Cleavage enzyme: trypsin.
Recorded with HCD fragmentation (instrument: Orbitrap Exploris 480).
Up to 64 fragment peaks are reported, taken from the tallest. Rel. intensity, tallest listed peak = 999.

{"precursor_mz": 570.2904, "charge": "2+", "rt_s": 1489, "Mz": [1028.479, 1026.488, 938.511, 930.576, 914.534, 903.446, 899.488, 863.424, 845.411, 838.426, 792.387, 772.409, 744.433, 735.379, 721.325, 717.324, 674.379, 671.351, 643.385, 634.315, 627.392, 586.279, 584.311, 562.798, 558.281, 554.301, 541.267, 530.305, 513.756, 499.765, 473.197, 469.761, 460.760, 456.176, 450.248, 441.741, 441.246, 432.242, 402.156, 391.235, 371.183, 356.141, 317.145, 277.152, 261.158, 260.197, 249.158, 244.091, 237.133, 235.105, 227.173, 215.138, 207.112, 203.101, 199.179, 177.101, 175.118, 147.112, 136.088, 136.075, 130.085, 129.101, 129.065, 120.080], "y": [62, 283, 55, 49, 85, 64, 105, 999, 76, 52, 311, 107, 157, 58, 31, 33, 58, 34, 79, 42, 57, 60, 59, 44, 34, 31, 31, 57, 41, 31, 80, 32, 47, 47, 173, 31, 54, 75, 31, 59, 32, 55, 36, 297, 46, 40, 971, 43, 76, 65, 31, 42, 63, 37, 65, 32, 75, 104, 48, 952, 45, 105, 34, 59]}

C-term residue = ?
Lysine, written K.

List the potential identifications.
IYAGTNEIMK
Confidence in the match: 99%

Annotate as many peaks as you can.
147.112 y1, 391.235 y3, 634.315 y5, 792.387 y7, 863.424 y8, 1026.488 y9, 277.152 b2, 129.101 y1-H2O, 130.085 y1-NH3, 249.158 a2, 129.065 internal-AG, 207.112 internal-YA-CO, 235.105 internal-YA, 244.091 internal-NE, 136.075 Imm-Y

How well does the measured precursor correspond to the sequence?
Computed m/z 570.2919, giving -2.6 ppm error.

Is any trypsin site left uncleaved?
None.